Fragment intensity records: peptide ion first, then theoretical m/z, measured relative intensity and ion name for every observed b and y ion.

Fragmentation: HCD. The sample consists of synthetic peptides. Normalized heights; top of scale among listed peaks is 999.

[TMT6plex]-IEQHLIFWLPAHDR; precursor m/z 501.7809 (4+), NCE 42
175.119; 240 y1
214.106; 60 y3++
249.625; 20 y4++
290.146; 50 y2
298.151; 100 y5++
343.254; 40 b1
369.211; 999 b4++
425.753; 619 b5++
427.205; 130 y3
472.297; 120 b2
482.295; 190 b6++
498.242; 180 y4
555.829; 40 b7++
595.295; 450 y5
600.355; 380 b3
708.379; 30 y6
737.414; 180 b4
850.498; 30 b5
894.458; 10 y7
963.582; 10 b6

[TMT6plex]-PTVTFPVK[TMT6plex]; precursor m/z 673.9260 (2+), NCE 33
376.276; 490 y1
428.271; 270 b2
475.344; 40 y2
527.339; 370 b3
572.397; 999 y3
628.387; 390 b4
719.465; 330 y4
775.455; 410 b5
820.513; 380 y5
919.581; 110 y6
971.576; 110 b7
1020.629; 70 y7

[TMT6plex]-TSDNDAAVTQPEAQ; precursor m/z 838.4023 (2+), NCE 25
147.076; 70 y1
218.114; 160 y2
331.218; 10 b1
347.156; 20 y3
444.209; 999 y4
533.277; 30 b3
572.267; 50 y5
673.315; 40 y6
762.347; 60 b5
772.384; 10 y7
833.384; 70 b6
904.421; 200 b7
1003.489; 270 b8
1104.537; 100 b9
1232.596; 450 b10
1458.691; 20 b12

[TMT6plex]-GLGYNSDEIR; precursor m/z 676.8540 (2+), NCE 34
175.119; 979 y1
287.192; 400 b1
288.203; 999 y2
400.276; 210 b2
417.246; 579 y3
457.297; 440 b3
532.273; 70 y4
619.305; 70 y5
620.361; 380 b4
733.348; 60 y6
734.403; 230 b5
821.435; 90 b6
896.411; 50 y7
936.462; 589 b7
953.432; 150 y8
1065.505; 250 b8
1066.516; 180 y9

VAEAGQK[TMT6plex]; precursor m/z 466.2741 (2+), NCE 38
171.113; 679 b2
300.155; 250 b3
376.276; 939 y1
504.334; 220 y2
561.356; 999 y3
632.393; 569 y4
761.435; 200 y5
832.473; 90 y6

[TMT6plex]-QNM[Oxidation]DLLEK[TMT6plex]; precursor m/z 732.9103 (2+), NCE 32
358.229; 669 b1
376.276; 889 y1
472.272; 330 b2
505.318; 480 y2
618.402; 370 y3
619.307; 30 b3
731.486; 999 y4
734.334; 340 b4
846.513; 310 y5
847.418; 90 b5
960.502; 130 b6
993.549; 50 y6
1089.545; 190 b7
1107.592; 190 y7

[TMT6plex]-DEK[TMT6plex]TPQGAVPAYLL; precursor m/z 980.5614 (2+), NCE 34
245.186; 40 y2
345.197; 60 b1
408.249; 20 y3
474.240; 30 b2
576.339; 120 y5
607.843; 300 b7++
643.361; 999 b8++
675.408; 10 y6
692.895; 889 b9++
741.422; 60 b10++
776.940; 200 b11++
831.498; 60 b3
858.472; 50 b12++
915.014; 10 b13++
932.545; 100 b4
1129.625; 10 y11
1157.657; 20 b6
1214.678; 40 b7
1285.715; 140 b8
1384.784; 120 b9

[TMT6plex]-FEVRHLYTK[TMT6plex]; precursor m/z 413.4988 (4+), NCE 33
239.165; 10 y2++
300.175; 70 b5+++
376.276; 539 y1
381.229; 390 b4++
382.571; 20 y7+++
449.758; 929 b5++
477.323; 999 y2
506.301; 769 b6++
523.819; 10 y6++
587.832; 100 b7++
605.350; 40 b3
640.387; 130 y3
761.451; 90 b4
898.510; 20 b5